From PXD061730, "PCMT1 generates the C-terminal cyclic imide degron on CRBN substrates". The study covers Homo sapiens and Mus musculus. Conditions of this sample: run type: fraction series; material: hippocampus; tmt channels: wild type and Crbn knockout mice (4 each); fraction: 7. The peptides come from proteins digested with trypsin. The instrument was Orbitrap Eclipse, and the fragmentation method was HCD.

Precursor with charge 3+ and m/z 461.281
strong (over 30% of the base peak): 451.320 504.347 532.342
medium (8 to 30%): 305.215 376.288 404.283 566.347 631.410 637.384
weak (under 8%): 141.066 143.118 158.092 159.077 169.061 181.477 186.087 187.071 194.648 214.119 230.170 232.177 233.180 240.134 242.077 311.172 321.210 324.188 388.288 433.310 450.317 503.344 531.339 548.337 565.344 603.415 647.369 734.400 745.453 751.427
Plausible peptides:
  (+304.21)-VGAVNADK(+304.21)	0.99
PTMs: a TMTpro tag on the N-terminus and a TMTpro tag on K8 | Monoisotopic mass: 1380.8222 Da | Protein: Protein disulfide-isomerase A6 (Pdia6, Q922R8) | Residues: 78-85 | Neutral mass: 1380.821 Da
Assignments: [(532.342, "b3"), (451.320, "y1"), (504.347, "a3"), (566.347, "y2"), (631.410, "b4"), (404.283, "b1"), (305.215, "cleaved tag"), (637.384, "y3"), (376.288, "a1"), (158.092, "int. NA-CO"), (603.415, "a4"), (745.453, "b5"), (214.119, "int. VN"), (186.087, "int. NA"), (751.427, "y4"), (734.400, "y4-NH3"), (159.077, "int. AD-CO"), (548.337, "y2-H2O"), (433.310, "a2"), (187.071, "int. AD")]